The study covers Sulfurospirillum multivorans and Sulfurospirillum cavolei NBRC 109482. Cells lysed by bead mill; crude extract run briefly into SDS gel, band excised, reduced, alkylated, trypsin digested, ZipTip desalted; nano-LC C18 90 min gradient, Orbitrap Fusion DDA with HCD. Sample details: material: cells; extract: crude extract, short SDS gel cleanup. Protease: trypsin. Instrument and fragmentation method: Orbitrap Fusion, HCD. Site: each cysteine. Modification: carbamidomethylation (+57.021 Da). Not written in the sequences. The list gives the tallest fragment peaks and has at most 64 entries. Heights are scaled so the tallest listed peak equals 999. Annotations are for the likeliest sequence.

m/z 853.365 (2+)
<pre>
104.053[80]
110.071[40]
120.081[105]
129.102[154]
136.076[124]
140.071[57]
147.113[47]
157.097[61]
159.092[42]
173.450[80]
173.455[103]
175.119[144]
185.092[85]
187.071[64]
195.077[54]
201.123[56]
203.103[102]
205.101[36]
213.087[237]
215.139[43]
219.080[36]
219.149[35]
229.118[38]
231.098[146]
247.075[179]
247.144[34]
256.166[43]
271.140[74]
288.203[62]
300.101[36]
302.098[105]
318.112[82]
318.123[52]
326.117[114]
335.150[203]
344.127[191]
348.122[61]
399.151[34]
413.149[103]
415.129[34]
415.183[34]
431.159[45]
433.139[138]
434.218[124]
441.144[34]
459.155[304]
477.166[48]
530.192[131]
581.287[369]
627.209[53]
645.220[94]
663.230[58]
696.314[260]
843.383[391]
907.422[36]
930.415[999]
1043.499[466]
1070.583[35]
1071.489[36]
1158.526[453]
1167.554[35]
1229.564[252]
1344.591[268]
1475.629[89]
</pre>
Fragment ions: 175.119 = y1 +R, 335.150 = y2 +C, 434.218 = y3 +V, 581.287 = y4 +F, 696.314 = y5 +D, 843.383 = y6 +F, 930.415 = y7 +S, 1043.499 = y8 +L, 1158.526 = y9 +D, 1229.564 = y10 +A, 1344.591 = y11 +D, 1475.629 = y12 +M, 231.098 = b2 +ET, 477.166 = b4 +MD, 663.230 = b6 +AD, 318.123 = y2-NH3, 213.087 = b2-H2O, 344.127 = b3-H2O, 459.155 = b4-H2O, 530.192 = b5-H2O, 645.220 = b6-H2O, 203.103 = a2, 187.071 = int DA, 201.123 = int LS, 219.080 = int MD-CO, 219.149 = int FV-CO, 229.118 = int DL, 247.075 = int MD, 247.144 = int FV, 302.098 = int DAD, 318.112 = int MDA, 348.122 = int TMD, 415.183 = int DADL, 433.139 = int MDAD, 104.053 = imm M, 120.081 = imm F
Assignment: ETMDADLSFDFVCR, probability 99%
Molecular formula: C72H108N18O26S2
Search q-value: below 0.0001
Protein match: Fumarate reductase iron-sulfur subunit (frdB, A0AA86ALI7)
Organism: Sulfurospirillum multivorans
Measured neutral mass: 1704.715 Da